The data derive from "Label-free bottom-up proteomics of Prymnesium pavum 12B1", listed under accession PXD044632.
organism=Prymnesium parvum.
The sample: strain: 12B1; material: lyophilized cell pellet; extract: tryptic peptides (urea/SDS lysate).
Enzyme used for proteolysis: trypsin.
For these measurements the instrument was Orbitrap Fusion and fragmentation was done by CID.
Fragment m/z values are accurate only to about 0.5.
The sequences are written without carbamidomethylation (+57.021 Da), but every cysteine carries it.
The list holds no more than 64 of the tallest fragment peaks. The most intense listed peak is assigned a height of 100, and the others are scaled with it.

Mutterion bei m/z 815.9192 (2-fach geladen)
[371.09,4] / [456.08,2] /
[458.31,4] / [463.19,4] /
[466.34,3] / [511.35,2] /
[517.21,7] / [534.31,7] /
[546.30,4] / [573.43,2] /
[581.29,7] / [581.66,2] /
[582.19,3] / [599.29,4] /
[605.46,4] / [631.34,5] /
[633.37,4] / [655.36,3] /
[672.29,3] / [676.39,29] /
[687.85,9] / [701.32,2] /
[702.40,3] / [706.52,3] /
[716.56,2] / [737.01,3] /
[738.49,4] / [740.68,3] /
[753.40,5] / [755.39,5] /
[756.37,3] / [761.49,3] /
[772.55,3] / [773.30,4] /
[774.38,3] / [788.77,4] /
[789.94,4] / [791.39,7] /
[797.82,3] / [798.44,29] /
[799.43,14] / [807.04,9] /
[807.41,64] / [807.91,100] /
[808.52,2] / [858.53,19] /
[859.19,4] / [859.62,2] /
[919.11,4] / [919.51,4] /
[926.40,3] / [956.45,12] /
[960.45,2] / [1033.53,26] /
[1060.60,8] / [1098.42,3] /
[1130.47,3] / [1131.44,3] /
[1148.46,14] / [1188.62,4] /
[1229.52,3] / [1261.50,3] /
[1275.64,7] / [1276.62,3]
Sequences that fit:
  ANGISQTTPQSSGALAK (0.99)
Mods: none; Calculated monoisotopic mass: 1629.8322 Da; Source protein: beta-ketoacyl-[acyl-carrier-protein] synthase I (AB1Y20_021677, A0AB34JM92); Location: 68-84; Species: Prymnesium parvum; Residues the ladder does not order: A1-I4, S12-G13, A14-K17
Peak annotations:
[371.09,4] unknown / [456.08,2] unknown /
[458.31,4] unknown / [463.19,4] unknown /
[466.34,3] unknown / [511.35,2] unknown /
[517.21,7] unknown / [534.31,7] unknown /
[546.30,4] y6 / [573.43,2] unknown /
[581.29,7] unknown / [581.66,2] unknown /
[582.19,3] unknown / [599.29,4] unknown /
[605.46,4] unknown / [631.34,5] unknown /
[633.37,4] y7 / [655.36,3] b7-NH3 /
[672.29,3] b7 / [676.39,29] unknown /
[687.85,9] unknown / [701.32,2] unknown /
[702.40,3] unknown / [706.52,3] unknown /
[716.56,2] unknown / [737.01,3] unknown /
[738.49,4] unknown / [740.68,3] unknown /
[753.40,5] unknown / [755.39,5] b8-H2O /
[756.37,3] unknown / [761.49,3] y8 /
[772.55,3] unknown / [773.30,4] b8 /
[774.38,3] b8 13C / [788.77,4] unknown /
[789.94,4] unknown / [791.39,7] unknown /
[797.82,3] unknown / [798.44,29] unknown /
[799.43,14] unknown / [807.04,9] unknown /
[807.41,64] prec-H2O(2+) / [807.91,100] prec-NH3(2+) /
[808.52,2] unknown / [858.53,19] y9 /
[859.19,4] unknown / [859.62,2] unknown /
[919.11,4] unknown / [919.51,4] unknown /
[926.40,3] unknown / [956.45,12] unknown /
[960.45,2] unknown / [1033.53,26] unknown /
[1060.60,8] y11 / [1098.42,3] unknown /
[1130.47,3] unknown / [1131.44,3] unknown /
[1148.46,14] unknown / [1188.62,4] y12 /
[1229.52,3] b13 / [1261.50,3] unknown /
[1275.64,7] y13 / [1276.62,3] y13 13C